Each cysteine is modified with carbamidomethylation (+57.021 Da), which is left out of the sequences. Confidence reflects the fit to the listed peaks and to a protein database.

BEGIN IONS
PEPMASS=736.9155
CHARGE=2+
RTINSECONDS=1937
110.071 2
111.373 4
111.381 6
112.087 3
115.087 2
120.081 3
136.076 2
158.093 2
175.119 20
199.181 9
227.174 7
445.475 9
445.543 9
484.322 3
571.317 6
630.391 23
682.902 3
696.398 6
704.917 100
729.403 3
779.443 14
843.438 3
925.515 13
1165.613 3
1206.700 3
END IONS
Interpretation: IITRPM[Oxidation]DLQTLR, probable
Mods: oxidation on M6; Backbone bonds with an ion: 4 of 11; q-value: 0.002; Observed mass: 1471.816 Da
Peaks accounted for: {"Imm-R-NH3": 112.087, "y_1-NH3": 158.093, "y_1": 175.119, "a_2": 199.181, "b_2": 227.174, "b_4": 484.322, "y_5": 630.391, "p-CH4SO^2": 704.917, "b_7-CH4SO": 779.443, "b_7": 843.438}

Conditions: In terms of species, the sample is from Homo sapiens. The sample: strain: Flp-In T-REx HEK293; material: cell lysate; genotype: stable expression of EGFP-CALCOCO1; treatment: bait: EGFP-CALCOCO1; extract: GFP immunoprecipitate. Proteins were subjected to digestion with trypsin. How were the spectra acquired? On Q Exactive, using HCD.